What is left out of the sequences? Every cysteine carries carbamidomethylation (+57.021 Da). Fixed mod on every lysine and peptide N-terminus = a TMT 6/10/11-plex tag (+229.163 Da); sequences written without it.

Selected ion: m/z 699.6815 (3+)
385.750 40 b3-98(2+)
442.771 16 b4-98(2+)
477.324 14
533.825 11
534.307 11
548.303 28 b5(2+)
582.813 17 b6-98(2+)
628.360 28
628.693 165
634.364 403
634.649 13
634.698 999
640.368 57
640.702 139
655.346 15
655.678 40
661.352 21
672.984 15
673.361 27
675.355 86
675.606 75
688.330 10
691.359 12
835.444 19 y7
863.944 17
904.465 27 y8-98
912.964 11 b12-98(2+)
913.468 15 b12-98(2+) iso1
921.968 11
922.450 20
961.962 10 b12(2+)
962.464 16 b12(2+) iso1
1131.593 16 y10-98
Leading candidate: KNS[Phospho]NLS[Phospho]NNYVAVR 90%
Elemental formula: C78[13C]8H145N23[15N]2O31P2 | Precursor error: +0.2 ppm | Explained intensity: 9% | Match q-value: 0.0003 | Species: Plasmodium falciparum

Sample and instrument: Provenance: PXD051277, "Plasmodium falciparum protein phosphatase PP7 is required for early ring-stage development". Material from Plasmodium falciparum 3D7 was analysed. The sample: strain: 3D7 DiCre PP7-HA:loxP; material: schizonts (saponin-lysed parasite pellet); medium: RPMI 1640 with Albumax II in human erythrocytes; extract: SMOAC phosphopeptide enrichment, basic reversed-phase fractionation; tmt channels: vehicle (DMSO) vs rapamycin-induced PP7 disruption, 5 each; fraction: fraction 4. Protease used: trypsin. For these measurements the instrument was Orbitrap Eclipse and fragmentation was done by CID.